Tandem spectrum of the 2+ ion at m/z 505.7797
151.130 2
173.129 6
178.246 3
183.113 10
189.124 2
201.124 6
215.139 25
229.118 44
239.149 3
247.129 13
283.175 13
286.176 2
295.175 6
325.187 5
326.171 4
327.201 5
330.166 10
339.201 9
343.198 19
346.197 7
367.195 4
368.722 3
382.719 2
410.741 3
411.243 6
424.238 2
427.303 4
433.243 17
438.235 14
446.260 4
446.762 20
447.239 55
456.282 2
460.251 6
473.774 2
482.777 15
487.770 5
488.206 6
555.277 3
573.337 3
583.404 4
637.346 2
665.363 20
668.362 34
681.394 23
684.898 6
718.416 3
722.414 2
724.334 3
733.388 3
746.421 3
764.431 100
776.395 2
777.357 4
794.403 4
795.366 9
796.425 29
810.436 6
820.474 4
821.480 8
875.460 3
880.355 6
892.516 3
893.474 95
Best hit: SLEPQIQPV
Reliability: confident
Mods: none
Theoretical neutral mass: 1009.5444 Da
Error: +0.4 ppm
Protein: RNA-binding protein 34 (RBM34, P42696)
Protein positions: 62-70
Protein's organism: Homo sapiens
Explained peaks:
ion	m/z
a2	173.129
b2-H2O	183.113
b2	201.124
y2	215.139
y3-H2O	325.187
y3-NH3	326.171
b3	330.166
internal-PQI	339.201
y3	343.198
y4	456.282
b5	555.277
b6	668.362
y6	681.394
b7	796.425
y7	810.436
b8-H2O	875.460
b8	893.474

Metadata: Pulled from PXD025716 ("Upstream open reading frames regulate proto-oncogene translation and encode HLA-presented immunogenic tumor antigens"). Sample: Homo sapiens. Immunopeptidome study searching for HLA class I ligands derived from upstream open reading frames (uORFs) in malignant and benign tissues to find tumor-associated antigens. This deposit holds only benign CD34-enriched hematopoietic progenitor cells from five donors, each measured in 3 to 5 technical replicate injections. Conditions of this sample: material: CD34-enriched hematopoietic progenitor cells from mobilized blood; clinical group: benign (no hematological malignancy); extract: HLA class I peptides (W6/32 immunoaffinity); method: nano-LC-MS/MS, Orbitrap Fusion Lumos, CID, positive. Protease: none. Fragment ions were generated by CID.